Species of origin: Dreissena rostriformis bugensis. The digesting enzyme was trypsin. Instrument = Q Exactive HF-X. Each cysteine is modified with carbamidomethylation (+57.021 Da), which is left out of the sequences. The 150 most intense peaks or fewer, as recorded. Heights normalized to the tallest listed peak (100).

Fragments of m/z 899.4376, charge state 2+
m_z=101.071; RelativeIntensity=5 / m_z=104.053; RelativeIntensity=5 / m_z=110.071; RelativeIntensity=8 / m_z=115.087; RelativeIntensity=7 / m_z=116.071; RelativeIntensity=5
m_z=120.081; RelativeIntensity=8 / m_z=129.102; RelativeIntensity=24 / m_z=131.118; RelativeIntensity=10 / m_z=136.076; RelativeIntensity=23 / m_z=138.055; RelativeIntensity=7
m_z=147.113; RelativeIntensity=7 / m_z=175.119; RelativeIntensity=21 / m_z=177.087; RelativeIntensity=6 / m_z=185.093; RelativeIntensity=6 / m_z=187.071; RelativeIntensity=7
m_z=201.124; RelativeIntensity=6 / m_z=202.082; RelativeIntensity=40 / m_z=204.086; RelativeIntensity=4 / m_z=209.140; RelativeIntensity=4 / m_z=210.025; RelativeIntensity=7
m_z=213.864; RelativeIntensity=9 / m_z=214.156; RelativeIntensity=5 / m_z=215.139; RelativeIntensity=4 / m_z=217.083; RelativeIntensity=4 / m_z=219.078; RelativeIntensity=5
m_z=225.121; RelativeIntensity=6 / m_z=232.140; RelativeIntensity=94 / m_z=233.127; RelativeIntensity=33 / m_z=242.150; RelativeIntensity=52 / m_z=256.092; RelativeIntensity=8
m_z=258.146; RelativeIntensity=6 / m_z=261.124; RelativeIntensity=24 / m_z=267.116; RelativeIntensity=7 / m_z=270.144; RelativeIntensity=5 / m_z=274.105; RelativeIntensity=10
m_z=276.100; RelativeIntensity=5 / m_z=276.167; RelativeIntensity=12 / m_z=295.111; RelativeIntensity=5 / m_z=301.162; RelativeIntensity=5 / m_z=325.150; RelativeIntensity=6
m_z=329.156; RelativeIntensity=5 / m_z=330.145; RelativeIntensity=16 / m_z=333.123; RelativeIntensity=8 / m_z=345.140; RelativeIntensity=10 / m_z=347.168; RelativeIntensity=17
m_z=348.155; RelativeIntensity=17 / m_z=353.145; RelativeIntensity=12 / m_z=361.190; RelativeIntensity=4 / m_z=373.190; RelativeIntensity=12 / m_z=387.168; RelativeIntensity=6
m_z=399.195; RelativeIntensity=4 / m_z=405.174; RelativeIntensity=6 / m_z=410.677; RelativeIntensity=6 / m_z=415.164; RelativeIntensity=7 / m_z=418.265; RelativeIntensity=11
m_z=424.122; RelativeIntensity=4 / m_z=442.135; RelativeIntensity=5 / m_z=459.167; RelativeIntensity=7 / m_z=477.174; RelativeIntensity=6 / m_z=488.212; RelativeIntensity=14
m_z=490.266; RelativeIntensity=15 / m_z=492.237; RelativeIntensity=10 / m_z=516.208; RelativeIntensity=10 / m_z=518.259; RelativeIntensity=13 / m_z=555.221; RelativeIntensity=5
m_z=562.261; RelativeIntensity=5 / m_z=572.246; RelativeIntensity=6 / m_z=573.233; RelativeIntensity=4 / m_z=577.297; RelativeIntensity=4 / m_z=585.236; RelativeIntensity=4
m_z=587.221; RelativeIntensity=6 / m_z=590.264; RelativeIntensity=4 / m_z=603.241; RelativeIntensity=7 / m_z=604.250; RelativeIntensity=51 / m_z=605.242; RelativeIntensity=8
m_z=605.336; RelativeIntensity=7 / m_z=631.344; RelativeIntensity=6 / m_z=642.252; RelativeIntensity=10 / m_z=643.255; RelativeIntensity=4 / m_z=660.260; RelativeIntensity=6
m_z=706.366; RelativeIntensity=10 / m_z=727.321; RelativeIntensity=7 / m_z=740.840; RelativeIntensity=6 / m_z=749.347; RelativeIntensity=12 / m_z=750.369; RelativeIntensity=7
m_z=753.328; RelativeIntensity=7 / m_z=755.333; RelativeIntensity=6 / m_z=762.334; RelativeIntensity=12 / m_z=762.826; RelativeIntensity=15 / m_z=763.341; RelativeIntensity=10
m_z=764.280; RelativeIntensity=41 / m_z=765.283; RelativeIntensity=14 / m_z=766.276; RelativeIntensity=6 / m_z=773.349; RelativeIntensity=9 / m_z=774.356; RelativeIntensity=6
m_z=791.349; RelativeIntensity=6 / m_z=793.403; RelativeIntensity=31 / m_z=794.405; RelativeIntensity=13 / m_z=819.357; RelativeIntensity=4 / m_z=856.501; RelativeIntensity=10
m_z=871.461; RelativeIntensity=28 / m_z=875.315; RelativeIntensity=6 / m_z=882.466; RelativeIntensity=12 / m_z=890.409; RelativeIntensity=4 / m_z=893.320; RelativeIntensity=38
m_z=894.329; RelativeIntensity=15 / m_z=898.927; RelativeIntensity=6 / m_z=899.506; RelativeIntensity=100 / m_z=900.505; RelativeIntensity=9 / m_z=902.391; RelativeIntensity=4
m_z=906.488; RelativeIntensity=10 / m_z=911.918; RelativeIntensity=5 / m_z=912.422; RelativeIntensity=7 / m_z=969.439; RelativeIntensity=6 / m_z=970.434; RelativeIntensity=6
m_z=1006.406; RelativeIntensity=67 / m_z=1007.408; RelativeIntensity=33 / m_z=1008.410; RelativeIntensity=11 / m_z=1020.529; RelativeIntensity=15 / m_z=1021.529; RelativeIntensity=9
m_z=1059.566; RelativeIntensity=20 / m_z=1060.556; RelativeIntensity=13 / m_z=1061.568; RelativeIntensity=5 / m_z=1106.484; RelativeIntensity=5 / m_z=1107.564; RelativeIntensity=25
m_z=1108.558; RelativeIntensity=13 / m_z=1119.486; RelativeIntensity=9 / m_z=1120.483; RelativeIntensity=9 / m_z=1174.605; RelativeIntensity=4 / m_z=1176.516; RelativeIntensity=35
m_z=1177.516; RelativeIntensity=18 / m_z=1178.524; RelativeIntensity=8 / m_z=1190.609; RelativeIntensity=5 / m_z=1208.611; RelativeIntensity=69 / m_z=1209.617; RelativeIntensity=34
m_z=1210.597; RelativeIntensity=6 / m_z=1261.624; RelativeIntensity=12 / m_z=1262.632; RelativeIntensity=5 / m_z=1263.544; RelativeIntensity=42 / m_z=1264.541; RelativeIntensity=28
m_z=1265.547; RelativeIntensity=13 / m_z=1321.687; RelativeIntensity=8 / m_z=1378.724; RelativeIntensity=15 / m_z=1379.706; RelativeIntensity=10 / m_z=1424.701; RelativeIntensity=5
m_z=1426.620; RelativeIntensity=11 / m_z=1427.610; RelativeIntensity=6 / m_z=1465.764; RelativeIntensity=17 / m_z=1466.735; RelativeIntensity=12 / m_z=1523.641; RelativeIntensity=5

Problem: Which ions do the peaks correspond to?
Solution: y1 +R at 175.119 | y2 +T at 276.167 | y4 +SE at 492.237 | y5 +L at 605.336 | y6 +T at 706.366 | y7 +S at 793.403 | y8 +I at 906.488 | y9 +N at 1020.529 | y10 +S at 1107.564 | y11 +T at 1208.611 | y12 +I at 1321.687 | y13 +G at 1378.724 | y14 +S at 1465.764 | b2 +SN at 202.082 | b3 +M at 333.123 | b5 +SG at 477.174 | b6 +I at 590.264 | y11-H2O at 1190.609 | b5-H2O at 459.167 | b6-H2O at 572.246 | b6-NH3 at 573.233 | b12-NH3 at 1176.516 | a6 at 562.261 | int(SGI) at 258.146 | int(MSG) at 276.100 | imm. M at 104.053 | y7 isotope at 794.405 | y9 isotope at 1021.529 | y10 isotope at 1108.558 | b12-NH3 isotope at 1177.516 | b12-NH3 2nd isotope at 1178.524 | y11 isotope at 1209.617

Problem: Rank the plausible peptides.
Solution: {"SNMSGITSNISTLSETR": "99%"}